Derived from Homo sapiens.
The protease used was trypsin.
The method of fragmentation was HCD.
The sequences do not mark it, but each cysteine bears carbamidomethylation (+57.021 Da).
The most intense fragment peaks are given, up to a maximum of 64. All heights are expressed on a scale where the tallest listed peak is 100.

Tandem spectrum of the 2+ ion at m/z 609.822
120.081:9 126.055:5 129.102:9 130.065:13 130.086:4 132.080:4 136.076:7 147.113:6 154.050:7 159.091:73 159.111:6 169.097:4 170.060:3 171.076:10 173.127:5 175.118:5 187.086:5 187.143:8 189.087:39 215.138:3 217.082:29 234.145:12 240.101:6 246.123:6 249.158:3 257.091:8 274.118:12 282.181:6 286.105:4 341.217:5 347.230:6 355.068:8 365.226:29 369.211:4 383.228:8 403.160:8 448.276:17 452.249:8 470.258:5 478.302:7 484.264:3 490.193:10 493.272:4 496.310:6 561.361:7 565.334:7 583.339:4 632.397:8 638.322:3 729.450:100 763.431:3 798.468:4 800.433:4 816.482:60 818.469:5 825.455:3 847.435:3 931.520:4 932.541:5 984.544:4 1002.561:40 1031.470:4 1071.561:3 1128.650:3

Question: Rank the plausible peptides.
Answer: SQ[+0.9840]WSPALTISK [confident]

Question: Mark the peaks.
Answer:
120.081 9 unknown
126.055 5 unknown
129.102 9 y1-H2O
130.065 13 unknown
130.086 4 y1-NH3
132.080 4 unknown
136.076 7 unknown
147.113 6 y1
154.050 7 unknown
159.091 73 immonium W
159.111 6 unknown
169.097 4 int PA
170.060 3 unknown
171.076 10 unknown
173.127 5 unknown
175.118 5 unknown
187.086 5 unknown
187.143 8 int LT-CO
189.087 39 a2
215.138 3 int LT
217.082 29 b2
234.145 12 y2
240.101 6 unknown
246.123 6 int WS-CO
249.158 3 unknown
257.091 8 unknown
274.118 12 int WS
282.181 6 int PAL
286.105 4 unknown
341.217 5 unknown
347.230 6 y3
355.068 8 unknown
365.226 29 y7++
369.211 4 int SPAL
383.228 8 int PALT
403.160 8 b3
448.276 17 y4
452.249 8 unknown
470.258 5 unknown
478.302 7 unknown
484.264 3 unknown
490.193 10 b4
493.272 4 y9-NH3++
496.310 6 int PALTI
561.361 7 y5
565.334 7 unknown
583.339 4 unknown
632.397 8 y6
638.322 3 unknown
729.450 100 y7
763.431 3 unknown
798.468 4 y8-H2O
800.433 4 unknown
816.482 60 y8
818.469 5 unknown
825.455 3 unknown
847.435 3 unknown
931.520 4 unknown
932.541 5 unknown
984.544 4 y9-H2O
1002.561 40 y9
1031.470 4 unknown
1071.561 3 unknown
1128.650 3 unknown

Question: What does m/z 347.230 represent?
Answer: That's y3 at m/z 347.230, in other words the last 3 residues (ISK), charge 1+.

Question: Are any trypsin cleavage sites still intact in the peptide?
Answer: No missed sites.